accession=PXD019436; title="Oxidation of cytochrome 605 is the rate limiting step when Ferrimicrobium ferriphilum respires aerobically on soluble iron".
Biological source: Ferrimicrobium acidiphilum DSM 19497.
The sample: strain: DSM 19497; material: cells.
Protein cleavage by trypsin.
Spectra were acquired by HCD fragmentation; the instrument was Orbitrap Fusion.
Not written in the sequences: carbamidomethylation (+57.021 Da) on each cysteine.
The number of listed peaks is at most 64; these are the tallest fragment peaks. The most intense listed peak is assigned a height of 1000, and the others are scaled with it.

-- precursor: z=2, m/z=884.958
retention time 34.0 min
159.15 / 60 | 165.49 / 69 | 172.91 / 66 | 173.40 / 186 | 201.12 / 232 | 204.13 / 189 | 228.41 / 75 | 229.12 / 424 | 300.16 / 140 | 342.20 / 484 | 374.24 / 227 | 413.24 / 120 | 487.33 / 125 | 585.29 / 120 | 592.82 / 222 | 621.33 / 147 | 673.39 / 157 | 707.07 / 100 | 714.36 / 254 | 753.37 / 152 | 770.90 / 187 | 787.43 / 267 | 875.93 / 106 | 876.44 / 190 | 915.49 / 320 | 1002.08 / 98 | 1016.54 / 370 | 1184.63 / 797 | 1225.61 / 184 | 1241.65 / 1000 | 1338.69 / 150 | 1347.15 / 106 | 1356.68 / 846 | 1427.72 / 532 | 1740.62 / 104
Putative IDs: {"DLLADGPATQNGELGLGK": 0.99}
Modified residues: none | Formula: C75H125N21O28 | Bonds covered: 12 of 17 | Peptide ends: one end was not made by the enzyme | Order taken from the database: D1-L2, P7-A8, G12-E13, G15-L16, G17-K18
Identified fragments:
159.15 / 60 [unknown] | 165.49 / 69 [unknown] | 172.91 / 66 [unknown] | 173.40 / 186 [unknown] | 201.12 / 232 [a2] | 204.13 / 189 [y2] | 228.41 / 75 [unknown] | 229.12 / 424 [b2] | 300.16 / 140 [int(LAD)] | 342.20 / 484 [b3] | 374.24 / 227 [y4] | 413.24 / 120 [b4] | 487.33 / 125 [y5] | 585.29 / 120 [b6] | 592.82 / 222 [y12++] | 621.33 / 147 [y13++] | 673.39 / 157 [y7] | 707.07 / 100 [unknown] | 714.36 / 254 [y15++] | 753.37 / 152 [b8] | 770.90 / 187 [y16++] | 787.43 / 267 [y8] | 875.93 / 106 [unknown] | 876.44 / 190 [precursor-NH3++] | 915.49 / 320 [y9] | 1002.08 / 98 [unknown] | 1016.54 / 370 [y10] | 1184.63 / 797 [y12] | 1225.61 / 184 [unknown] | 1241.65 / 1000 [y13] | 1338.69 / 150 [unknown] | 1347.15 / 106 [unknown] | 1356.68 / 846 [y14] | 1427.72 / 532 [y15] | 1740.62 / 104 [unknown]